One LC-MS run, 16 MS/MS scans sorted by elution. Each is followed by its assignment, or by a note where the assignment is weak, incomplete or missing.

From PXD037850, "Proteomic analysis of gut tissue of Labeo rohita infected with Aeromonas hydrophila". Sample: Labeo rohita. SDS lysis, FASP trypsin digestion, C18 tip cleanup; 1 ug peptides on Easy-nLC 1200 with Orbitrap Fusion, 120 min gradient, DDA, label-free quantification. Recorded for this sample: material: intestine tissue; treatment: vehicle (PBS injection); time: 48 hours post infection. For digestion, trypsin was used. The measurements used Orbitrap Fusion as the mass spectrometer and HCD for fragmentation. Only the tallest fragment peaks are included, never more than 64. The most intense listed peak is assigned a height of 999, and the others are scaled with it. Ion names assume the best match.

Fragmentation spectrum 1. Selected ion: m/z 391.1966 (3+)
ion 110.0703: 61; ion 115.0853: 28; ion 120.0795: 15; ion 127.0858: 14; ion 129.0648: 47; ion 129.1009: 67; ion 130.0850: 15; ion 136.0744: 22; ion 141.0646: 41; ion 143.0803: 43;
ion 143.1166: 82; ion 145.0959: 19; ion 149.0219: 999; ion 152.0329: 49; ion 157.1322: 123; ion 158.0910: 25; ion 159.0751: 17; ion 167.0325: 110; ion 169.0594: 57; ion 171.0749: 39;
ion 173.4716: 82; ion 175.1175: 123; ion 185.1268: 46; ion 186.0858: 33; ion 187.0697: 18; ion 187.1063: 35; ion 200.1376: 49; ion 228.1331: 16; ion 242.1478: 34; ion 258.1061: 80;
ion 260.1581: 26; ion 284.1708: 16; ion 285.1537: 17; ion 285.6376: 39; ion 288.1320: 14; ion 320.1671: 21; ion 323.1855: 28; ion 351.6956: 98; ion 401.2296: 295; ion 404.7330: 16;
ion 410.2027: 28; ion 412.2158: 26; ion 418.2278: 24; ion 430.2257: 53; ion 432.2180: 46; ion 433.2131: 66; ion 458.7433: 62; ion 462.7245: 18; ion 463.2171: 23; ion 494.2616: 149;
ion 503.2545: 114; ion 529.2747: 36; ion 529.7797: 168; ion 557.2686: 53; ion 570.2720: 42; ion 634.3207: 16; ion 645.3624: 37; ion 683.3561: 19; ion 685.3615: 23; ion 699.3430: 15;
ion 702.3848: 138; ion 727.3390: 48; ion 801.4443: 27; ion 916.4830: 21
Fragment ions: nothing assigned
Proposed sequence: not identified

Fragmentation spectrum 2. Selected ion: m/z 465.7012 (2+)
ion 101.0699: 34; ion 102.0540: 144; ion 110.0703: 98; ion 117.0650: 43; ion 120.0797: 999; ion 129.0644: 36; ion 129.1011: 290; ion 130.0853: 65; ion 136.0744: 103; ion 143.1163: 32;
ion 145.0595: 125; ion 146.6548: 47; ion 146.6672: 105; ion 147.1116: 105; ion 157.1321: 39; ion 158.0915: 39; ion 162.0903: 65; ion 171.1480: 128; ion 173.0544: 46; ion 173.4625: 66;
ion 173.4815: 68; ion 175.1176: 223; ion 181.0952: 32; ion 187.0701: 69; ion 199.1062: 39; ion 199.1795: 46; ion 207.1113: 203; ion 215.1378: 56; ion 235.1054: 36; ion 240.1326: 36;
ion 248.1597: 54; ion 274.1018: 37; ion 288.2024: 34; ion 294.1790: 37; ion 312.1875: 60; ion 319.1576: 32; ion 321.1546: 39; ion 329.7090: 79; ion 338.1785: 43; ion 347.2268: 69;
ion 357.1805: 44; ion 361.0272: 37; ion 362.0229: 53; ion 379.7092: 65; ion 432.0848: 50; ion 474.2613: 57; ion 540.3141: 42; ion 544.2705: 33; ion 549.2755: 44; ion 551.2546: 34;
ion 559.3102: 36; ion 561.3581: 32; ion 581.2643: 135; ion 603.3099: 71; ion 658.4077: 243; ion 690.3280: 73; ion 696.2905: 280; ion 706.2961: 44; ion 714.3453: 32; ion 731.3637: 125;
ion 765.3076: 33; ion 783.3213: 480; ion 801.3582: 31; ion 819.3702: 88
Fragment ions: 175.1176 y1 +R, 338.1785 y2 +Y, 581.2643 y4 +DQ, 696.2905 y5 +D, 783.3213 y6 +S, 235.1054 b2 +FS, 158.0915 y1-NH3, 321.1546 y2-NH3, 765.3076 y6-H2O, 207.1113 a2, 101.0699 immonium Q, 120.0797 immonium F, 136.0744 immonium Y
Proposed sequence: FSDDQYR 80%; or none of these 20%
Likely also present: SGEPTIVTK (2+, m/z 466.26): 145.0595 b2, 147.1116 y1, 248.1597 y2, 274.1018 b3, 347.2268 y3, 561.3581 y5, 658.4077 y6

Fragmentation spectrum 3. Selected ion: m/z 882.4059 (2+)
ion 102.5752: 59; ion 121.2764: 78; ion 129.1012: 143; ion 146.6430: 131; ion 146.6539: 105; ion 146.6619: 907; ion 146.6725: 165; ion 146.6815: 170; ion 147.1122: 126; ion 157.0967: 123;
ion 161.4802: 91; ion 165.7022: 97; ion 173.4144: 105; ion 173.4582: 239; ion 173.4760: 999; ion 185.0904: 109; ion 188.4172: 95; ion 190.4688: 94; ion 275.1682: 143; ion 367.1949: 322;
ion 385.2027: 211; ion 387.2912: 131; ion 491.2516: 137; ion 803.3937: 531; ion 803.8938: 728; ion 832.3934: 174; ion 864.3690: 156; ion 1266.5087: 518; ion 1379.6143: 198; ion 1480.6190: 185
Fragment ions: 491.2516 y5, 864.3690 y8 +DEE, 1266.5087 y12, 1379.6143 y13 +I, 1480.6190 y14 +T, 185.0904 b2 +SP, 385.2027 b4 +VT, 367.1949 b4-H2O, 157.0967 a2
Proposed sequence: SPVTISNSNDEETGASR 90%
Matched intensity: 27% | Backbone bonds with an ion: 6 of 16 | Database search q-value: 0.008

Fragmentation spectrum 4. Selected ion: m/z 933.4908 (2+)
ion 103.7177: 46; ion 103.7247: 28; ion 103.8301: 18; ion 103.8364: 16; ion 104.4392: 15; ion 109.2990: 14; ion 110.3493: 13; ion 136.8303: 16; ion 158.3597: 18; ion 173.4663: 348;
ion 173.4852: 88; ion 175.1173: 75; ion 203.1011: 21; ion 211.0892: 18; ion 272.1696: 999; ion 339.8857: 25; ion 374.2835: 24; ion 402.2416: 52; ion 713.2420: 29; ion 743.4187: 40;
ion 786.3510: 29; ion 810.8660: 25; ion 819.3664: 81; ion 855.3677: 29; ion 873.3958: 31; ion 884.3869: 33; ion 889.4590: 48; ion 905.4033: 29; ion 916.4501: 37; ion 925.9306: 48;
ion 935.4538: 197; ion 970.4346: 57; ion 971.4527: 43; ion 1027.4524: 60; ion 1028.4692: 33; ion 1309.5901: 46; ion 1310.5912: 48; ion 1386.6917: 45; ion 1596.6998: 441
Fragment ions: nothing assigned
Proposed sequence: unassigned

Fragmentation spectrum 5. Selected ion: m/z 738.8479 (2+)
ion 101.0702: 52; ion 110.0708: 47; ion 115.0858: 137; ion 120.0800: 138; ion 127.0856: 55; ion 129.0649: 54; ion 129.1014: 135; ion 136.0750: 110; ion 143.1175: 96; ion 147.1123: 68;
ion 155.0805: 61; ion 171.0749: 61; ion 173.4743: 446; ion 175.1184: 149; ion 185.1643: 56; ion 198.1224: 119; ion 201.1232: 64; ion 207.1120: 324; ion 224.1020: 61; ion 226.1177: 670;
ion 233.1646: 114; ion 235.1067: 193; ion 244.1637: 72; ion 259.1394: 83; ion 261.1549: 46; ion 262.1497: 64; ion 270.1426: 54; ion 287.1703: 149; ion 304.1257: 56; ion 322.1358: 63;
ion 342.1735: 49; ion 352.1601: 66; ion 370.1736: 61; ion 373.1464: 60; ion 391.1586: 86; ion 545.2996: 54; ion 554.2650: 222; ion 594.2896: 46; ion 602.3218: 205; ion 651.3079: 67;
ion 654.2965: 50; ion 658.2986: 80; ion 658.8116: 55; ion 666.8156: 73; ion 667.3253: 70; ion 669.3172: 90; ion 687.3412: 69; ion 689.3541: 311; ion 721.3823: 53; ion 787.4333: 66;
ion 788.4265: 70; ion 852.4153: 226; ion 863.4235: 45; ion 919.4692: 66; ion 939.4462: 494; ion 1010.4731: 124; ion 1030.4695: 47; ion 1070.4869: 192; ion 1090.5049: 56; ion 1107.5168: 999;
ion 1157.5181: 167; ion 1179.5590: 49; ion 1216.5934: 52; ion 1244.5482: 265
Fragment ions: 175.1184 y1 +R, 654.2965 y5, 1010.4731 y9, 1107.5168 y10 +P, 554.2650 y10^2, 666.8156 y12^2 +PQ, 370.1736 b4, 259.1394 y2-NH3, 1090.5049 y10-NH3, 658.2986 y12-NH3^2, 224.1020 b3-H2O, 352.1601 b4-H2O, 342.1735 a4, 101.0702 immonium Q, 120.0800 immonium F
Proposed sequence: GSPQPGGELC[Carbamidomethyl]FATR 85%; or none of these 15%
Matched intensity: 27% | Backbone bonds with an ion: 5 of 13 | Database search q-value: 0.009
Likely also present: SFSSMSYSGPSVSR (2+, m/z 739.83): 235.1067 b2, 262.1497 y2, 322.1358 b3, 545.2996 y5, 602.3218 y6, 689.3541 y7, 852.4153 y8, 939.4462 y9, 1070.4869 y10, 1157.5181 y11, 1244.5482 y12

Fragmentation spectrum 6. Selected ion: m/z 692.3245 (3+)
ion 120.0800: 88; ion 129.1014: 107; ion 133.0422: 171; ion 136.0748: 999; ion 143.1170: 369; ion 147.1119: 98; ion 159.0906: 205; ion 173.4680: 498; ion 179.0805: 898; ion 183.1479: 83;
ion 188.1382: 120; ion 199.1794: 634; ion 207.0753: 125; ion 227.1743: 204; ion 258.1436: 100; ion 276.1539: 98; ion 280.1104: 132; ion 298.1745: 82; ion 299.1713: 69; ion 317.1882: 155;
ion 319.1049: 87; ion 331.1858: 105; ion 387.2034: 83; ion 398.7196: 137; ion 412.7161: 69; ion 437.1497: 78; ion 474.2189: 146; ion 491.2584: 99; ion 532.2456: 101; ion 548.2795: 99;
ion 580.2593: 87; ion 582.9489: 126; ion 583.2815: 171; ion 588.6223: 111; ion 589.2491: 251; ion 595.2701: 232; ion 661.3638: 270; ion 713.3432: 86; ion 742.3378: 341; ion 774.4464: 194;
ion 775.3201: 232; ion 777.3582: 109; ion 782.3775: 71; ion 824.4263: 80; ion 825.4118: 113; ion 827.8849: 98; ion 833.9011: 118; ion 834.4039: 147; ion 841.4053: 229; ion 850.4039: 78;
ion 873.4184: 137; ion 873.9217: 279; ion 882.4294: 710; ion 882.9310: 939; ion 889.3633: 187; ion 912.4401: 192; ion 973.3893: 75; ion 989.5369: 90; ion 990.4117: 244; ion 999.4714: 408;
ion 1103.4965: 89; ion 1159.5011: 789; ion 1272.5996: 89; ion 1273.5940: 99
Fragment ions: 147.1119 y1 +K, 548.2795 y4 +QLC[Carbamidomethyl], 661.3638 y5 +I, 331.1858 y5^2, 258.1436 b2 +KE, 474.2189 b4 +SE, 129.1014 y1-H2O, 873.4184 y7-H2O, 133.0422 immonium C(cam), 136.0748 immonium Y
Proposed sequence: KESELRYMM[Oxidation]DDIQLC[Carbamidomethyl]K 15%; or KESELRYM[Oxidation]MDDIQLC[Carbamidomethyl]K 10%; or none of these 75%

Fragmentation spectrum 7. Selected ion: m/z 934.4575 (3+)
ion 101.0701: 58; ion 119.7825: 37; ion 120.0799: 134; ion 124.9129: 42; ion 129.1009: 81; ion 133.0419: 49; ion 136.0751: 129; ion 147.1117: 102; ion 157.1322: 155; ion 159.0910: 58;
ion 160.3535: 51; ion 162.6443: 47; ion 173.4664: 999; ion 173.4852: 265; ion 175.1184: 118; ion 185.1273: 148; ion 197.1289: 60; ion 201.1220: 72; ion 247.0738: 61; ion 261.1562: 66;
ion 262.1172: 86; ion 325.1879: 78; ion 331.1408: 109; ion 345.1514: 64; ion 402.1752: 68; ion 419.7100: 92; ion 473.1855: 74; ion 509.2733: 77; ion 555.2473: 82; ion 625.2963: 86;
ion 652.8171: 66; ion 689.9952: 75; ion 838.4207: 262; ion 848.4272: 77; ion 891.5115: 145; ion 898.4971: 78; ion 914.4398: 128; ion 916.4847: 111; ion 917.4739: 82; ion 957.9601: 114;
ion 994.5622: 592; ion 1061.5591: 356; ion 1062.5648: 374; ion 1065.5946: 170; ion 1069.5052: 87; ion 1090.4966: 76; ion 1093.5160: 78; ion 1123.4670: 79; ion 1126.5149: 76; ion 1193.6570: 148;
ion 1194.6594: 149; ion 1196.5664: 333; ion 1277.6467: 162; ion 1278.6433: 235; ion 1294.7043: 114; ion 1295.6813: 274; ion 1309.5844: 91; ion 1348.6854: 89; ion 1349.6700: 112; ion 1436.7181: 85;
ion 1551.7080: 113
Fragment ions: 147.1117 y1 +K, 838.4207 y8, 419.7100 y8^2, 1196.5664 y12, 914.4398 y18^2, 957.9601 y19^2 +S, 1093.5160 y22^2 +EAA, 185.1273 b2 +AL, 345.1514 b3 +C[Carbamidomethyl], 402.1752 b4 +G, 129.1009 y1-H2O, 157.1322 a2, 331.1408 int LC[Carbamidomethyl]G, 101.0701 immonium Q, 133.0419 immonium C(cam), 136.0751 immonium Y
Proposed sequence: ALC[Carbamidomethyl]GLTEAASQGAYLVGVSDPNSHAGQK 90%
Matched intensity: 23% | Backbone bonds with an ion: 9 of 27 | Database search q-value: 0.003
Likely also present: EVEDVTGAAPGAPALEALR (2+, m/z 933.48): 175.1184 y1, 473.1855 b4, 994.5622 y10, 1065.5946 y11, 1193.6570 y13, 1294.7043 y14

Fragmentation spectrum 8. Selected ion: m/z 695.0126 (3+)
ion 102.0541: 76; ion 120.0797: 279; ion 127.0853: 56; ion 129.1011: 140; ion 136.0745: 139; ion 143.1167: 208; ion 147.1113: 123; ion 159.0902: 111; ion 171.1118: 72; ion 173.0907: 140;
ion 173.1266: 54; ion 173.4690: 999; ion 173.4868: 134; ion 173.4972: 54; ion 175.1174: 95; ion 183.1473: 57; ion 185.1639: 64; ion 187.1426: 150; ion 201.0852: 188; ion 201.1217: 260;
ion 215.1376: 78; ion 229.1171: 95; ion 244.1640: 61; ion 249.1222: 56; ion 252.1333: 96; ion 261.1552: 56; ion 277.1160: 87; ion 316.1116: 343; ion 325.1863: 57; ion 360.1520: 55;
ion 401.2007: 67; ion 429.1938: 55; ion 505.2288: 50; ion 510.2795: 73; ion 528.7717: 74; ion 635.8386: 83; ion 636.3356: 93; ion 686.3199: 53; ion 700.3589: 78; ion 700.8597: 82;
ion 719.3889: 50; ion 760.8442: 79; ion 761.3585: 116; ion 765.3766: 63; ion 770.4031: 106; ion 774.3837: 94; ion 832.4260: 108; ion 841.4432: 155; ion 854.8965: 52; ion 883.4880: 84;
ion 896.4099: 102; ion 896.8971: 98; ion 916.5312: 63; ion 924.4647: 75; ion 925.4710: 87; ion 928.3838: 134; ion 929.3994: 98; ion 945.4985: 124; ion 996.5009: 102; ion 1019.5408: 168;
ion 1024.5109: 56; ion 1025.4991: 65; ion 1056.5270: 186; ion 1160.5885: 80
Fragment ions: nothing assigned
Proposed sequence: none found

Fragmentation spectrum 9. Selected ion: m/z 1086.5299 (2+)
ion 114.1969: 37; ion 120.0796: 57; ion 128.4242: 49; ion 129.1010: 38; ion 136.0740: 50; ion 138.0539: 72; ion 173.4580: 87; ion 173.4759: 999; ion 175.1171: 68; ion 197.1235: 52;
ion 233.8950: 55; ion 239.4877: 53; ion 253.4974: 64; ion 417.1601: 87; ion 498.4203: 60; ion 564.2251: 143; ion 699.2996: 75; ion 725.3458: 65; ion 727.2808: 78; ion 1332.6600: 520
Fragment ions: 175.1171 y1 +R, 1332.6600 y13, 417.1601 b4, 564.2251 b5 +F, 727.2808 b6 +Y, 120.0796 immonium F, 136.0740 immonium Y
Proposed sequence: DSDVFYIPTSGLSGENLTTR 90%
Matched intensity: 37% | Backbone bonds with an ion: 5 of 19 | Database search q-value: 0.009

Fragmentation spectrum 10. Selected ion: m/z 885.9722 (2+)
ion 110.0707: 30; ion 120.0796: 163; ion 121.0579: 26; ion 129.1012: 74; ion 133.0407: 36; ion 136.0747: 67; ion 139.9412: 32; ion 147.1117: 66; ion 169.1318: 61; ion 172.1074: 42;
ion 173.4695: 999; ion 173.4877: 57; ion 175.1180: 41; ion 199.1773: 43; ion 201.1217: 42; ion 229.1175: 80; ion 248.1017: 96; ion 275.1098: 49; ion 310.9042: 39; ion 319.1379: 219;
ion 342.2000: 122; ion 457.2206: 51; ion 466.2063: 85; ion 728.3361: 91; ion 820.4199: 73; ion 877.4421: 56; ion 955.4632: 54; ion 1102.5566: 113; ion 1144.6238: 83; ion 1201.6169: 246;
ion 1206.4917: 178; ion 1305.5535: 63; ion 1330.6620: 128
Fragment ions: 175.1180 y1 +R, 820.4199 y7, 1144.6238 y10 +PQV, 1201.6169 y11 +G, 1330.6620 y12 +E, 229.1175 b2 +LD, 342.2000 b3 +I, 201.1217 a2, 877.4421 parent-NH3^2
Proposed sequence: LDIVEGPQVLMSLNSR 90%
Matched intensity: 24% | Backbone bonds with an ion: 7 of 15 | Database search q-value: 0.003

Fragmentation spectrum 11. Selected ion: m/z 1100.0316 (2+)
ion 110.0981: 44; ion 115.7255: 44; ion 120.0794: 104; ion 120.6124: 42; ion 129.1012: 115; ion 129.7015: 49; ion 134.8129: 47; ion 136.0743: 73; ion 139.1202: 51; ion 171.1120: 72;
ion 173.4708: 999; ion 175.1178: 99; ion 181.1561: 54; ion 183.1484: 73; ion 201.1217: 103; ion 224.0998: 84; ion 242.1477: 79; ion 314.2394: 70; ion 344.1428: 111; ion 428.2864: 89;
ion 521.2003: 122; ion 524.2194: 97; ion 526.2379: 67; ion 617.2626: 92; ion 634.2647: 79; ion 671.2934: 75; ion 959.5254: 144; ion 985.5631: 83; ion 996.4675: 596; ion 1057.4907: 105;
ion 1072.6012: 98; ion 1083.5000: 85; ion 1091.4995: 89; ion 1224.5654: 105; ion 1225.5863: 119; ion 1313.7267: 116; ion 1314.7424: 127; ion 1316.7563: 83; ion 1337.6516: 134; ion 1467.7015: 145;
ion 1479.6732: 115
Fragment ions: nothing assigned
Proposed sequence: no confident match

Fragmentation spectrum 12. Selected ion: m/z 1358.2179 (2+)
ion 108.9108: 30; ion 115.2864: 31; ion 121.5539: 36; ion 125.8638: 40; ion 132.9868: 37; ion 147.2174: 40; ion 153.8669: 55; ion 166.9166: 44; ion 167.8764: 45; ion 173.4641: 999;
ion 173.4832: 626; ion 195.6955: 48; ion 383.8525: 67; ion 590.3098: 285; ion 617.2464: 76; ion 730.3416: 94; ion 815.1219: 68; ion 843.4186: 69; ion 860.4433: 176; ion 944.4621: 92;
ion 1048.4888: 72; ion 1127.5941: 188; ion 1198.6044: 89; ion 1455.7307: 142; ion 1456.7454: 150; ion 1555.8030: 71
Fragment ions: 590.3098 y6, 1127.5941 y12, 1455.7307 y16, 860.4433 b7, 617.2464 b5-NH3, 730.3416 b6-NH3, 843.4186 b7-NH3, 944.4621 b8-NH3, 1456.7454 y16 isotope
Proposed sequence: QQYVDLITSLVGAEAPAVAAQPTGSTK 60%; or none of these 40%

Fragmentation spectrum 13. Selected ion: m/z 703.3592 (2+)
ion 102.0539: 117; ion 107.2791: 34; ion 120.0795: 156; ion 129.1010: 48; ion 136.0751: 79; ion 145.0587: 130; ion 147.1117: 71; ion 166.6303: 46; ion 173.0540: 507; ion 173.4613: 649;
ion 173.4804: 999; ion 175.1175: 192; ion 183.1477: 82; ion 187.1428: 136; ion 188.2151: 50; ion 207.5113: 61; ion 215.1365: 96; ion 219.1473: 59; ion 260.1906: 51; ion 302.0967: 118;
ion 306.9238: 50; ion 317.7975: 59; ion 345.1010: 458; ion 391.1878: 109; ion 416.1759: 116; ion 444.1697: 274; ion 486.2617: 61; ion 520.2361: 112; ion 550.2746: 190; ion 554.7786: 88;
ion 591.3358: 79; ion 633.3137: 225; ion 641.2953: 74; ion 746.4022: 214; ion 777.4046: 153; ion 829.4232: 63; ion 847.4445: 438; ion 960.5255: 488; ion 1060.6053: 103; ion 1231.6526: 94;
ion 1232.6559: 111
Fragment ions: nothing assigned
Proposed sequence: no peptide assigned

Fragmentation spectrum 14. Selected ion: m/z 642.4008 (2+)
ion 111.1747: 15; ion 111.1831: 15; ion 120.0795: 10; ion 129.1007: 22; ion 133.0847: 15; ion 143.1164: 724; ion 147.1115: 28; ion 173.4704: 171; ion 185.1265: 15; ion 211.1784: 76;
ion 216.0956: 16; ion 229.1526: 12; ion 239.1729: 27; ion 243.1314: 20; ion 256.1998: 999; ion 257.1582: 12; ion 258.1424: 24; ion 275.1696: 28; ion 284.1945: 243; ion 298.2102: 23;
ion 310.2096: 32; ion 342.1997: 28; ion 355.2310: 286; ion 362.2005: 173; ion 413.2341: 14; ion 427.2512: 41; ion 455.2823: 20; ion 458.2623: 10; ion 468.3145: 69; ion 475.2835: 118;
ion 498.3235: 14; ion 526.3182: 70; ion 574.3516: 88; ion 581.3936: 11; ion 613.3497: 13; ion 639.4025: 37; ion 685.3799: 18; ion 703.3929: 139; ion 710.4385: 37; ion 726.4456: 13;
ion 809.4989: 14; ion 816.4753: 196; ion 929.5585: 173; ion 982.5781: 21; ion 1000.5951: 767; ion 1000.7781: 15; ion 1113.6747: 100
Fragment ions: 147.1115 y1 +K, 475.2835 y4 +NTL, 243.1314 b2 +EL, 413.2341 b4 +GI, 526.3182 b5 +L, 639.4025 b6 +I, 809.4989 b8 +GI, 129.1007 y1-H2O, 458.2623 y4-NH3, 498.3235 a5
Proposed sequence: ELGILIGINTLK 70%; or LLIQLAGSLVEK 10%; or none of these 20%

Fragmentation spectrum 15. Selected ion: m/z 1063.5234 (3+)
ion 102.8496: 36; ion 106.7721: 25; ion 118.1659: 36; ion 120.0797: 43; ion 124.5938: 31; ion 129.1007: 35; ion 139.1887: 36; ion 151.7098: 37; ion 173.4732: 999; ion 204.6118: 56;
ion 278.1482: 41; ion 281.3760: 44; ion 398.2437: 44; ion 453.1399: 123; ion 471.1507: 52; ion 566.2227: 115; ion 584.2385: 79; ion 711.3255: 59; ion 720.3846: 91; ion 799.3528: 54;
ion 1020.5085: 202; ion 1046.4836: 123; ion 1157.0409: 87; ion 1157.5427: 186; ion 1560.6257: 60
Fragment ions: nothing assigned
Proposed sequence: none found

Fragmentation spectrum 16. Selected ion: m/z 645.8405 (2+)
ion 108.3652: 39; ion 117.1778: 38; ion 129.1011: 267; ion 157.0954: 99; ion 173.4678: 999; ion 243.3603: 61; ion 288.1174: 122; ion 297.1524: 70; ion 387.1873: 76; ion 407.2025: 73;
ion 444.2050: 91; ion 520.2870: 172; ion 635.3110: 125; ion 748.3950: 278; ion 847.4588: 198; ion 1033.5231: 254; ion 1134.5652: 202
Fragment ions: 407.2025 y3 +MEK, 520.2870 y4 +L, 635.3110 y5 +D, 1033.5231 y8 +ELR, 387.1873 b3 +EKE
Proposed sequence: EKELRDLMEK 85%; or none of these 15%
Matched intensity: 22% | Backbone bonds with an ion: 5 of 9 | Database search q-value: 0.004